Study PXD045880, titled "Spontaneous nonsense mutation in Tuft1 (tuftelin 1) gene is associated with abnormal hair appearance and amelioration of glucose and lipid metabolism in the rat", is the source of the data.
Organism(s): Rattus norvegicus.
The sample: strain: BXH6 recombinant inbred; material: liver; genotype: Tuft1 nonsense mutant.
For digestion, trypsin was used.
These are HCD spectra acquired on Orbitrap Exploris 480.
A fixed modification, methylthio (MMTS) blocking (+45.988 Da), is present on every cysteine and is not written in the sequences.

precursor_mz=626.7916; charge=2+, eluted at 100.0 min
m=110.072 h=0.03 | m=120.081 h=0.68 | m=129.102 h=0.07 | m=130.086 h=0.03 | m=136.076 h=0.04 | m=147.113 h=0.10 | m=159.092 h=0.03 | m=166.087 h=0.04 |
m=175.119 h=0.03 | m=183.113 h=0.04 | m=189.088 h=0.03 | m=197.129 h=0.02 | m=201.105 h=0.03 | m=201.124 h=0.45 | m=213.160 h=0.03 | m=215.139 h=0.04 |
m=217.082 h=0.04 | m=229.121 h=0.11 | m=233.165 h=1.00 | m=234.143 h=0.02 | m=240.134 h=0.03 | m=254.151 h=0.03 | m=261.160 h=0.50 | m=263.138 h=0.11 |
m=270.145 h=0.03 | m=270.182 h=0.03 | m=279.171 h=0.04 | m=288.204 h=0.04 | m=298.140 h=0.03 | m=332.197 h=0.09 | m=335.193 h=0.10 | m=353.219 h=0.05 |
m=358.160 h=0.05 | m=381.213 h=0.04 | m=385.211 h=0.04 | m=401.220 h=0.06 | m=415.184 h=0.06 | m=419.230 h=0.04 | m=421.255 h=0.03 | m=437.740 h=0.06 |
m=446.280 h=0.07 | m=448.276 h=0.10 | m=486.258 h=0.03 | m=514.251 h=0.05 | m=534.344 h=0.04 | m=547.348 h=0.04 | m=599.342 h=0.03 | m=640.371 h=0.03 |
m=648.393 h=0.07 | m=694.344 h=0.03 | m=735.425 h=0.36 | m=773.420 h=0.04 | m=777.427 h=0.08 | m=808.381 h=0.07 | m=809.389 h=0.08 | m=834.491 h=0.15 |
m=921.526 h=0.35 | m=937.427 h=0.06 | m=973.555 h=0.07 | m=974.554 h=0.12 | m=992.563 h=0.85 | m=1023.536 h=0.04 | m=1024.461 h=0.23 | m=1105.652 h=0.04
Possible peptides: {"DLSENCVWLK": "99%"}
Chemical formula: C54H85N13O17S2
Monoisotopic mass: 1251.5628 Da
Explained intensity: 17%
Bond coverage: 6 of 9
Neutral mass: 1251.569 Da
Fragment assignments: a2+ 201.12; y8+ 1024.46; b2+ 229.12; y1+ 147.11; y3+ 446.28; y6+ 808.38; y1-H2O+ 129.10; y7+ 937.43; b3-H2O+ 298.14; y1-NH3+ 130.09; imm(W) 159.09; y5+ 694.34
Likely interfering peptide: FLASVSTVLTSK, charge 2, m/z 626.87; its peaks: b2+ 261.16; b3+ 332.20; y3+ 335.19; b4+ 419.23; y4+ 448.28; y5+ 547.35; y6+ 648.39; y7+ 735.43; y8+ 834.49; y9+ 921.53; y10+ 992.56; y11+ 1105.65